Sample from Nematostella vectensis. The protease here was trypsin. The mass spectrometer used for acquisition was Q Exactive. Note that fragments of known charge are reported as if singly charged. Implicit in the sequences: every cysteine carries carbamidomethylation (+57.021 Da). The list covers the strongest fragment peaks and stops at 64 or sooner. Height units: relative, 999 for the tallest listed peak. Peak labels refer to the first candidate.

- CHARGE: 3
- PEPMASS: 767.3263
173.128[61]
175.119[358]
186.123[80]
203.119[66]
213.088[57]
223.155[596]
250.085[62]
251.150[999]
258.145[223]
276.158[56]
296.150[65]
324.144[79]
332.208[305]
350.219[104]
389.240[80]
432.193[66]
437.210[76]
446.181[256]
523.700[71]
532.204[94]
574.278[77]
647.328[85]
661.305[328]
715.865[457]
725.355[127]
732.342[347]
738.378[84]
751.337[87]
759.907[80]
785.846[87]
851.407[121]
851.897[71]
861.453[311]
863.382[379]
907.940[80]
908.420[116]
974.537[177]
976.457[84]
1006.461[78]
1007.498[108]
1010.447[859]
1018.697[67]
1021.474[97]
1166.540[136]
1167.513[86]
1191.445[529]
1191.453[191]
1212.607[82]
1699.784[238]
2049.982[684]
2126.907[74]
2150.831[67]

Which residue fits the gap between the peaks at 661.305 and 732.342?
The spacing comes out at 71.037. That corresponds to alanine (A), residue mass 71.037.

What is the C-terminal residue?
Arginine, R.

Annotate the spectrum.
y1+ at 175.119 | y7++ at 432.193 | y3+ at 437.210 | b3+ at 446.181 | b9++ at 532.204 | y4+ at 574.278 | y5+ at 661.305 | y6+ at 732.342 | y7+ at 863.382 | y8+ at 1010.447 | y10+ at 1166.540 | b11+ at 1191.453

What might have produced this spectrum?
RECPSESCGAGVFMASHFDR, 0.99

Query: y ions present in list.
y1, y3, y4, y5, y6, y7, y8 and y10.

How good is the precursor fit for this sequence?
The calculated m/z comes out at 767.3262, for an error of +0.1 ppm.

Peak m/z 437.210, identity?
The signal at m/z 437.210 corresponds to y3+, namely the last 3 residues (FDR), charge 1+.

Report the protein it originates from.
Ubiquitin-ribosomal protein eS31 fusion protein (NEMVEDRAFT_v1g159364, A7RJ25), residues 119 to 138.